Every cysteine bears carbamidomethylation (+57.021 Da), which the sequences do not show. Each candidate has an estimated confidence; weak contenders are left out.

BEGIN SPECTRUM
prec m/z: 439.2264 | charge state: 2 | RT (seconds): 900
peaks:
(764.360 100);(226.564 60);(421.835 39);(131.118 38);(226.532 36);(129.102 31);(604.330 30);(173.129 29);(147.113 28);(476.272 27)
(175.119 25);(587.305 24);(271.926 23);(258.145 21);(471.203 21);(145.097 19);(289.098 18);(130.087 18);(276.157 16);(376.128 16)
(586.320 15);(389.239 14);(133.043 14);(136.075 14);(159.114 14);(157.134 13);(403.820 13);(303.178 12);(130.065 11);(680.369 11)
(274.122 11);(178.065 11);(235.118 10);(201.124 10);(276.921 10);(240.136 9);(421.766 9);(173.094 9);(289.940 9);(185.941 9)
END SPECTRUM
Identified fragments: 147.11 = y1 | 276.16 = y2 | 389.24 = y3 | 476.27 = y4 | 604.33 = y5 | 764.36 = y6 | 274.12 = b2 | 129.10 = y1-H2O | 130.09 = y1-NH3 | 258.15 = y2-H2O | 586.32 = y5-H2O | 587.31 = y5-NH3 | 471.20 = b4-H2O | 376.13 = internal-CQS | 133.04 = Imm-C(cam)
Putative IDs:
1. ICQSLEK (confident, 99%)
Modified residues: only the fixed ones | Molecular formula: C36H64N10O13S | Mass error: +0.8 ppm | Bond coverage: 6 of 6 | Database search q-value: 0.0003 | Residues the ladder does not order: none

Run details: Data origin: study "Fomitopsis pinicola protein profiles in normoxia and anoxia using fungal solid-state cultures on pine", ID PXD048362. organism=Fomitopsis pinicola. The protease used was trypsin. Mass spectrometer used: Orbitrap Exploris 480.